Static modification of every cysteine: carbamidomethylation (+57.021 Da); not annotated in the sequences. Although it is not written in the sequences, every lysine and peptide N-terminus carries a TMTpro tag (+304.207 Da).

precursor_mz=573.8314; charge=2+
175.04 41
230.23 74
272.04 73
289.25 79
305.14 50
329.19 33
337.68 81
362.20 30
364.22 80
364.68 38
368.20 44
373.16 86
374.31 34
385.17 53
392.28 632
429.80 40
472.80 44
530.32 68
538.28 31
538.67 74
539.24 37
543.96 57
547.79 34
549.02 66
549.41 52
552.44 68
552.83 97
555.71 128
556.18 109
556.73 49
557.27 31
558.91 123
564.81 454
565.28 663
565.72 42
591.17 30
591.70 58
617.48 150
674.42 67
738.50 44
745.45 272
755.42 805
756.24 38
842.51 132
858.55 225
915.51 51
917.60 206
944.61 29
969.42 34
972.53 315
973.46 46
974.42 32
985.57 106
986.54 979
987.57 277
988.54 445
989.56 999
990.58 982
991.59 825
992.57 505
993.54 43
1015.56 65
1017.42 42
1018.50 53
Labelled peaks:
175.04 → y1
289.25 → y2
530.32 → y5
755.42 → y7
392.28 → b1
617.48 → b3
674.42 → b4
745.45 → b5
858.55 → b6
972.53 → b7
385.17 → y3-NH3
738.50 → y7-NH3
364.22 → a1
944.61 → a7
565.28 → precursor-H2O 2+
756.24 → y7 isotope
973.46 → b7 isotope
Proposed peptides:
1. SPQGALNR, near certain
Mods: only the fixed ones; Calculated mass: 1145.6478 Da; Share of listed intensity explained: 31%; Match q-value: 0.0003; Source protein: FAD-linked oxidoreductase family (KY5_3818, A0A291QBF2); Protein positions: 377-384; Taxon: Streptomyces formicae; Neutral mass: 1145.648 Da

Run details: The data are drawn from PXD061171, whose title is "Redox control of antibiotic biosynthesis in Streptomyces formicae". The sample analysed here came from Streptomyces formicae. The sample: material: whole-cell biomass; medium: SFM agar; time: 5 days growth. The sample was digested using trypsin. Spectra from Orbitrap Eclipse, fragmentation method CID. Fragment tolerance: 0.5 m/z.